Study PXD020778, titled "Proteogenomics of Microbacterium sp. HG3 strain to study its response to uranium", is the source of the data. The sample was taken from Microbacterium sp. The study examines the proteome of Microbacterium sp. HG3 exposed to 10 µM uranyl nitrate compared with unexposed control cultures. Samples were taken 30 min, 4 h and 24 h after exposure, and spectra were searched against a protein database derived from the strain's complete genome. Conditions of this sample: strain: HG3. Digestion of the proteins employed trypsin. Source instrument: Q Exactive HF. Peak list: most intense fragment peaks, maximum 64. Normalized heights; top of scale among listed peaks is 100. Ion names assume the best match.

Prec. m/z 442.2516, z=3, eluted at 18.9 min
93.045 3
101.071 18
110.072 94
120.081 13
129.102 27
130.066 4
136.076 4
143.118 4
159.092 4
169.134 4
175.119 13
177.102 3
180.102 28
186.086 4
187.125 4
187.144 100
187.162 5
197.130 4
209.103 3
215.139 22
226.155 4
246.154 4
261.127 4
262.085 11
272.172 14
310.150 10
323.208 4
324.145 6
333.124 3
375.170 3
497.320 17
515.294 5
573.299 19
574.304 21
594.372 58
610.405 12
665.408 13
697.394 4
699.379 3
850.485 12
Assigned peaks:
mz,ion
175.119,y(1) +R
272.172,y(2) +P
497.320,y(4) +PK
594.372,y(5) +P
665.408,y(6) +A
850.485,y(8) +NA
215.139,b(2) +TL
197.130,b(2)-H2O
187.144,a(2)
186.086,int(NA)
226.155,int(PK)
261.127,int(LM[Oxidation])
262.085,int(M[Oxidation]N)
323.208,int(PPK)
333.124,int(M[Oxidation]NA)
375.170,int(LM[Oxidation]N)
Peptide candidates:
  TLLM[Oxidation]NAAPPKPR, probability 0.99
Modifications: oxidation on M4
Formula: C58H101N17O16S
Share of listed intensity explained: 49%
Backbone bonds with an ion: 7 of 11
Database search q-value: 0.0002